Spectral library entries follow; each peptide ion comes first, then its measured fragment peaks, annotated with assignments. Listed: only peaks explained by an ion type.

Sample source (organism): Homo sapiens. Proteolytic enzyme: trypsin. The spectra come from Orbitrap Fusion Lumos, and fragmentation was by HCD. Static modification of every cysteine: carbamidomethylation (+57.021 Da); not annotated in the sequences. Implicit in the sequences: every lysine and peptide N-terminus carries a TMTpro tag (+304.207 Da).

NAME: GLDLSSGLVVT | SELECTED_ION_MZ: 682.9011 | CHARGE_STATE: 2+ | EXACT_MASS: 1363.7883
(171.149, 8) "internal VV-CO"
(199.144, 3) "internal VV"
(201.123, 4) "y(2)-H2O"
(219.134, 8) "y(2)"
(258.145, 2) "internal SGL"
(300.192, 3) "y(3)-H2O"
(305.214, 3) "intact tag"
(357.212, 3) "internal SGLV"
(590.347, 40) "b(3)"
(703.432, 32) "b(4)"
(772.449, 5) "b(5)-H2O"
(790.463, 11) "b(5)"
(859.485, 3) "b(6)-H2O"
(877.496, 5) "b(6)"
(916.506, 12) "b(7)-H2O"
(934.517, 100) "b(7)"
(1019.605, 12) "a(8)"
(1047.600, 49) "b(8)"
(1146.670, 9) "b(9)"
Confidence: 0.98